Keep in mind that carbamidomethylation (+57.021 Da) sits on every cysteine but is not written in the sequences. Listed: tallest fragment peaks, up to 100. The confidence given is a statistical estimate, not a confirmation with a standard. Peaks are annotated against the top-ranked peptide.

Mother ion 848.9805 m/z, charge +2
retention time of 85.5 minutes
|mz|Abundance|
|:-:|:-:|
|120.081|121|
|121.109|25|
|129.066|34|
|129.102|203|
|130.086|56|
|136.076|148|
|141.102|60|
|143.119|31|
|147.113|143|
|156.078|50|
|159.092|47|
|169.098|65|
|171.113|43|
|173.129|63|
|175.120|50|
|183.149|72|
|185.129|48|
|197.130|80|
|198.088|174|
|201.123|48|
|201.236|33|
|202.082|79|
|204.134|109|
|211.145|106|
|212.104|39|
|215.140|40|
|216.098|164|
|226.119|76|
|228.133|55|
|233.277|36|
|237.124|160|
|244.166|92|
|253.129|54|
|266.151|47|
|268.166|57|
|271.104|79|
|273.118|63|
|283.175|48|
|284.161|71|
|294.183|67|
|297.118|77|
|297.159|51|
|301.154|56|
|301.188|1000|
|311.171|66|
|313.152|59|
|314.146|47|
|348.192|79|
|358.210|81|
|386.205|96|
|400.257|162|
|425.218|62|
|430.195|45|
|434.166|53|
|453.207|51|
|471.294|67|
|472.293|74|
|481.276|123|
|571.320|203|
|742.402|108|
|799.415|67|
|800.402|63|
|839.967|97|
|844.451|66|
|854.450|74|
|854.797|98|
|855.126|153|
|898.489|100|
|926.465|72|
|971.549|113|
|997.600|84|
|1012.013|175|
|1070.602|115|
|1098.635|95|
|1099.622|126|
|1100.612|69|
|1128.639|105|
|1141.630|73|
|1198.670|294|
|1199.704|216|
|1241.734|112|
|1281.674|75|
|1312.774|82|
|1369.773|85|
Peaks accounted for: 147.11 y1+, 204.13 y2+, 301.19 y3+, 400.26 y4+, 971.55 y9+, 1070.60 y10+, 1141.63 y11+, 571.32 y11++, 1198.67 y12+, 216.10 b3+, 386.21 b5+, 129.10 y1-H2O+, 130.09 y1-NH3+, 283.18 y3-H2O+, 284.16 y3-NH3+, 198.09 b3-H2O+, 311.17 b4-H2O+, 481.28 b6-H2O+, 358.21 a5+, 839.97 precursor-H2O++, 228.13 GIG internal
Leading candidate: GSALGIGAVEESLIVPGK
How sure: confident
Alternative assignments: -
Mods: none | Theoretical neutral mass: 1695.9407 Da | Mass error: +3.4 ppm | Matched intensity: 42% | Backbone bonds with an ion: 10 of 17 | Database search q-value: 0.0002 | From protein: Rap1 GTPase-activating protein (Rap1gap, A2ALS7) | Order not shown by the fragments: G1-A3, L4-G5, E10-I14

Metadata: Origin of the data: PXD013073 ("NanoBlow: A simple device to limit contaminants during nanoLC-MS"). Sample source (organism): Mus musculus. Digestion: trypsin. MS instrument: Q Exactive | fragmentation: HCD.